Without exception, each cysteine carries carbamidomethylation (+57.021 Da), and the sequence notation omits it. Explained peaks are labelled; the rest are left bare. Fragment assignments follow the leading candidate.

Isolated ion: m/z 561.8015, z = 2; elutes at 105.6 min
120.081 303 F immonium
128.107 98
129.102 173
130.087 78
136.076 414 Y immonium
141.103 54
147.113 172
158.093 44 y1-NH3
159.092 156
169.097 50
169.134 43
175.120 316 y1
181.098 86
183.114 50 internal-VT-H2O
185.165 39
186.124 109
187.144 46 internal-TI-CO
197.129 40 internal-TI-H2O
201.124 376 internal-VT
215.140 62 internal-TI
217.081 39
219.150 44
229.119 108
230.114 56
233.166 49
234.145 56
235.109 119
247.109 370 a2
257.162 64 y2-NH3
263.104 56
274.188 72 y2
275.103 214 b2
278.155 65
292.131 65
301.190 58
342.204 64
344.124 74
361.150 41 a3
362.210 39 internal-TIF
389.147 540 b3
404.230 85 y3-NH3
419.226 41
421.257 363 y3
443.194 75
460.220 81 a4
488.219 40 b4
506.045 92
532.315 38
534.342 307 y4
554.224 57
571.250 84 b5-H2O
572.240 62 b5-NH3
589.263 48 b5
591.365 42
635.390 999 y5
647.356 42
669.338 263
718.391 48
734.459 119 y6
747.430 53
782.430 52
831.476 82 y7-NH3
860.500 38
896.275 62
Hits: {"[Gln->pyro-Glu]-QYNVTIFVR": 0.99}
Theoretical neutral mass: 1121.5869 Da
Precursor mass error: +1.3 ppm
Share of listed intensity explained: 65%
Bond coverage: 7 of 8
From protein: ATP-citrate synthase (A0A8R2R5N8)
Residues: 370-378
Taxon: Bombyx mori
Order not shown by the fragments: Q1-Y2

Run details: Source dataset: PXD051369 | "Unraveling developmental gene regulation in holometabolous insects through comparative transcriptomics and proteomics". Sample organism: Bombyx mori. Sample details: material: whole animal; time: pupa, day 3 post-pupation; stage: pupa. Proteolysis was carried out with trypsin. MS instrument: Orbitrap Exploris 480 | fragmentation: HCD.